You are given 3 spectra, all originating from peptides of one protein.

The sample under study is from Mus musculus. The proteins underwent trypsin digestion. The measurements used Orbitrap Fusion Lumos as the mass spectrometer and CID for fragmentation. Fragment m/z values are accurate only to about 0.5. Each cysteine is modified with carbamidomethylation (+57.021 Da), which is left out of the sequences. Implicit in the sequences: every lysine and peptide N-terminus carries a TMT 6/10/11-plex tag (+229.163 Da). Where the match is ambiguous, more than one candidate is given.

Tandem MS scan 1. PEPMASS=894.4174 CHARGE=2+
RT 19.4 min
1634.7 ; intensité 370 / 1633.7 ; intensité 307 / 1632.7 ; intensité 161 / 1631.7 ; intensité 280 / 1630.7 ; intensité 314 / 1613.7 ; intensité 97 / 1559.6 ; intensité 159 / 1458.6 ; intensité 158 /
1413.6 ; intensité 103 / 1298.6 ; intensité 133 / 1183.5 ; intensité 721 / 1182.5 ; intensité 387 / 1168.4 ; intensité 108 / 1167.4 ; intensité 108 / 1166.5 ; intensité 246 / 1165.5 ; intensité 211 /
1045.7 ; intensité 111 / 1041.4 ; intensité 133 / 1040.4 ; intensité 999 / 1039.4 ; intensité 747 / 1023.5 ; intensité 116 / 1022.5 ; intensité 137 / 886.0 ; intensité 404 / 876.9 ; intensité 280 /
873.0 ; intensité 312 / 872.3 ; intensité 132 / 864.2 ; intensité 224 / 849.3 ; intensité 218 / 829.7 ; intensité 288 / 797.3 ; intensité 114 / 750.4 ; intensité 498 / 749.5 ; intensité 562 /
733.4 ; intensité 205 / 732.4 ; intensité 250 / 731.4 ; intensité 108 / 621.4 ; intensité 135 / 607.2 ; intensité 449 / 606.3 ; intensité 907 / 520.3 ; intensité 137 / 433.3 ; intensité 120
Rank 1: TCDCGTDQTSGK (0.99)
Assignments:
y2: 433.3
y3: 520.3
b3: 606.3
b3 isotope: 607.2
y4: 621.4
y5-H2O: 731.4
y5-NH3: 732.4
y5: 749.5
y8: 1022.5
b7: 1039.4
y9-NH3: 1165.5
y9: 1182.5

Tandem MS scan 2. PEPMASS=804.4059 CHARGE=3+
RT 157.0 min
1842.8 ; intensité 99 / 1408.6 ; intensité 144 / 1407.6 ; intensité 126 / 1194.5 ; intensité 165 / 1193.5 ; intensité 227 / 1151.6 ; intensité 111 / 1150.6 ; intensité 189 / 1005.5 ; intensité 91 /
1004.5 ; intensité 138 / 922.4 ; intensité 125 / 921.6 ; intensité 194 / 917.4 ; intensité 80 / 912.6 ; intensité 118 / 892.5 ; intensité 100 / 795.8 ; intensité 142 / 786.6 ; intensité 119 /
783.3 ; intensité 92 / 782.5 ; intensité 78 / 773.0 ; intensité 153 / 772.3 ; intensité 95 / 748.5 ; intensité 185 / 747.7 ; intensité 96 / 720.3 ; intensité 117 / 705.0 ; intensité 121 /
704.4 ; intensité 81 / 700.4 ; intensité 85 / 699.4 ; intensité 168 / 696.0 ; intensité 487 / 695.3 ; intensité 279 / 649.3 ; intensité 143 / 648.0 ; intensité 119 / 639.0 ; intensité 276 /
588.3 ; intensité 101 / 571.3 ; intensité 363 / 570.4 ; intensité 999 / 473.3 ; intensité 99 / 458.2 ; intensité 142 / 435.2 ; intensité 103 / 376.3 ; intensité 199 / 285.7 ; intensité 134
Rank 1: M[Oxidation]DEVTADSVTLSW[Dioxidation]EPPK (0.90)
Assignments:
y3++: 285.7
y1: 376.3
y2: 473.3
y3: 570.4
y3 isotope: 571.3
b9-H2O++: 588.3
b10-H2O++: 639.0
b10++: 648.0
b11-H2O++: 695.3
y4: 699.4
y4 isotope: 700.4
b11++: 704.4
b4: 720.3
b12++: 747.7
y12++: 795.8
b6: 892.5
b14-H2O++: 912.6
y5: 917.4
b14++: 921.6
y6: 1004.5
y6 isotope: 1005.5
b9: 1193.5
b9 isotope: 1194.5
b11: 1407.6

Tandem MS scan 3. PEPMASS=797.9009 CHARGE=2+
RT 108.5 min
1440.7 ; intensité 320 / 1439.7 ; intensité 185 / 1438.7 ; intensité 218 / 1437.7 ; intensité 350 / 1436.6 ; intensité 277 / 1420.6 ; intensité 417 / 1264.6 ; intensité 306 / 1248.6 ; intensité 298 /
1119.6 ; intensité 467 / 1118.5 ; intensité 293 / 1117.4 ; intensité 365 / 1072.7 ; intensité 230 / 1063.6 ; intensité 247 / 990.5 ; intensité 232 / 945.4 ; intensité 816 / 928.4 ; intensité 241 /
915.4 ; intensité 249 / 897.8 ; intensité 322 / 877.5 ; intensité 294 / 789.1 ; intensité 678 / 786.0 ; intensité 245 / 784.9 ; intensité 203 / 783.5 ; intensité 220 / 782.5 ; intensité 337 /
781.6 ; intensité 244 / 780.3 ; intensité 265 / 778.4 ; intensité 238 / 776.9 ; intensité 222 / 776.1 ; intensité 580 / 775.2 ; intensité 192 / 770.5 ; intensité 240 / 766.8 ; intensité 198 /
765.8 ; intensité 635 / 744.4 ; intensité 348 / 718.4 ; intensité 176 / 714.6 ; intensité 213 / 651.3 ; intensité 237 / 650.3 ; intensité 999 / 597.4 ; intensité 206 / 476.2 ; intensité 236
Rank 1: TFGDQVLEEGDR (0.99)
Assignments:
y4: 476.2
b4: 650.3
b4 isotope: 651.3
y6: 718.4
b5: 778.4
precursor-H2O++: 789.1
b6: 877.5
y8-NH3: 928.4
y8: 945.4
b7: 990.5
y10: 1117.4
y10 isotope: 1118.5
b8: 1119.6
b9: 1248.6
y11: 1264.6
b11: 1420.6

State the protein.
Titin (Ttn, A2ASS6).